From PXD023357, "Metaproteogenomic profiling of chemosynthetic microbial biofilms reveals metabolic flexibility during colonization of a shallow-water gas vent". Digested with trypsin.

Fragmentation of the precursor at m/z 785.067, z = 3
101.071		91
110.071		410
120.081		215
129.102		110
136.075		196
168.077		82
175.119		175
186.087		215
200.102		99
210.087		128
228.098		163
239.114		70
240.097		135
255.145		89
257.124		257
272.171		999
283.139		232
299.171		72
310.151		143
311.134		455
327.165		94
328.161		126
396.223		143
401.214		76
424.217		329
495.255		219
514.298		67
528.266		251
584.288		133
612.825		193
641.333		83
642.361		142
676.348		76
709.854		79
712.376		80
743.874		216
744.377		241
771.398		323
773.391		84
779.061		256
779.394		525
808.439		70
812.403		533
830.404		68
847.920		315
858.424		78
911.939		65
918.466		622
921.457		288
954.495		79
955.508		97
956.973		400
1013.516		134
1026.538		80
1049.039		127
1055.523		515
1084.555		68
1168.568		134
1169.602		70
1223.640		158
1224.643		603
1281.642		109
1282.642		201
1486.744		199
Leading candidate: QGAALAFAHGFNIHFEQIT(fo)PR
Estimated confidence: 90%
Formula: C108H157N31O29
Theoretical neutral mass: 2352.1763 Da
Bonds covered: 17 of 20
Measured neutral mass: 2352.179 Da
Fragment assignments:
101.071		91 (a1)
110.071		410 (immonium H)
120.081		215 (immonium F)
129.102		110 (unassigned)
136.075		196 (unassigned)
168.077		82 (b2-H2O)
175.119		175 (y1)
186.087		215 (b2)
200.102		99 (int. GAA)
210.087		128 (unassigned)
228.098		163 (unassigned)
239.114		70 (b3-H2O)
240.097		135 (b3-NH3)
255.145		89 (y2-NH3)
257.124		257 (b3)
272.171		999 (y2)
283.139		232 (unassigned)
299.171		72 (unassigned)
310.151		143 (b4-H2O)
311.134		455 (b4-NH3)
327.165		94 (unassigned)
328.161		126 (b4)
396.223		143 (unassigned)
401.214		76 (y3)
424.217		329 (b5-NH3)
495.255		219 (b6-NH3)
514.298		67 (y4)
528.266		251 (y8(2+))
584.288		133 (b12-H2O(2+))
612.825		193 (unassigned)
641.333		83 (b7-H2O)
642.361		142 (y5)
676.348		76 (unassigned)
709.854		79 (b14-NH3(2+))
712.376		80 (b8-H2O)
743.874		216 (y12(2+))
744.377		241 (y12(2+) 13C)
771.398		323 (y6)
773.391		84 (unassigned)
779.061		256 (parent-H2O(3+))
779.394		525 (parent-NH3(3+))
808.439		70 (unassigned)
812.403		533 (y13(2+))
830.404		68 (unassigned)
847.920		315 (y14(2+))
858.424		78 (unassigned)
911.939		65 (b17-NH3(2+))
918.466		622 (y7)
921.457		288 (y15(2+))
954.495		79 (unassigned)
955.508		97 (unassigned)
956.973		400 (y16(2+))
1013.516		134 (y17(2+))
1026.538		80 (unassigned)
1049.039		127 (y18(2+))
1055.523		515 (y8)
1084.555		68 (y19(2+))
1168.568		134 (unassigned)
1169.602		70 (unassigned)
1223.640		158 (unassigned)
1224.643		603 (unassigned)
1281.642		109 (b13-NH3)
1282.642		201 (y10)
1486.744		199 (y12)